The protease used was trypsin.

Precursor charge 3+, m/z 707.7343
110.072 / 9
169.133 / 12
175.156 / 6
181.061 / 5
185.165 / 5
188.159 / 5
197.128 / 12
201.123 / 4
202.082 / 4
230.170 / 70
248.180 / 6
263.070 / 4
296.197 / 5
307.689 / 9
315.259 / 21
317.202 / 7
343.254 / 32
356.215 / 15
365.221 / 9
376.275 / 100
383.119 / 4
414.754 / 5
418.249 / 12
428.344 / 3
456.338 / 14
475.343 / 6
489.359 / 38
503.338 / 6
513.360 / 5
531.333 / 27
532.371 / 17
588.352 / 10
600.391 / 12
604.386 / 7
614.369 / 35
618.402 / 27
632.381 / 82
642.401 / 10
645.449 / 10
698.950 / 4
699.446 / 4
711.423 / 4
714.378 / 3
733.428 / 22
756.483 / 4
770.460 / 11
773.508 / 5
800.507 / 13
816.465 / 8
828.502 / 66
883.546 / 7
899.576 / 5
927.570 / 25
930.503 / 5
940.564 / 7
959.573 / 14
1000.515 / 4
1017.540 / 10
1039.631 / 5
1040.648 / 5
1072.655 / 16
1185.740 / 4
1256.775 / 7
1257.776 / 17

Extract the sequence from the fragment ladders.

The precursor ion at m/z 707.7343 carries charge 3+, so its neutral mass is 2120.181 Da.

For the y series, read from the C-terminus and start from water plus a proton (19.018):
y1 376.275: +357.257 = K(+229.16)
y2 489.359: +113.084 = L/I
y3 618.402: +129.043 = E
y4 733.428: +115.026 = D
From the final y ion to the full peptide (MH+): 1387.76 = a stretch of undetermined residues

Reading the b ions from the N-terminus, with a proton (1.007) as the start:
b1 317.202: +316.195 = S with the terminal +229.16
b2 418.249: +101.047 = T
b3 531.333: +113.084 = L/I
b4 632.381: +101.048 = T
b6 828.502: +196.121 = a gap that could be P + V
b7 927.570: +99.068 = V
b8 1040.648: +113.078 = L/I

From b 1040.648, y 733.428 and the neutral mass: 348.12 = a stretch of undetermined residues

Combined: (+229.16)-STLT<196.121>VL<348.12>DELK(+229.16). These steps give only the mass of each gap. Mass does not tell L from I, so L stands for either.

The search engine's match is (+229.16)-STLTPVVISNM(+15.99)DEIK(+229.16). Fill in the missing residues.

Gap 196.121 -> PV (196.121)
Gap 348.12 -> SNM(+15.99) (348.110)
The whole peptide comes to 2120.180 Da, against 2120.181 measured.

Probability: 0.99
Ion assignments: 169.133 = internal-PV-CO, 197.128 = internal-PV, 201.123 = internal-IS, 202.082 = internal-SN, 230.170 = whole tag, 263.070 = internal-M(+15.99)D, 296.197 = internal-PVV, 317.202 = b1, 376.275 = y1, 418.249 = b2, 489.359 = y2, 503.338 = a3, 531.333 = b3, 600.391 = y3-H2O, 604.386 = a4, 614.369 = b4-H2O, 618.402 = y3, 632.381 = b4, 711.423 = b5-H2O, 733.428 = y4, 800.507 = a6, 816.465 = y5-CH4SO, 828.502 = b6, 899.576 = a7, 927.570 = b7, 930.503 = y6-CH4SO, 1017.540 = y7-CH4SO, 1040.648 = b8
Probable second peptide in the scan: (+229.16)-IIGEQLGVK(+229.16), 2+, precursor 707.96. Ions: 456.338 = b2, 475.343 = y2, 513.360 = b3, 642.401 = b4, 645.449 = y4, 770.460 = b5, 773.508 = y5, 883.546 = b6, 940.564 = b7, 959.573 = y7, 1039.631 = b8, 1072.655 = y8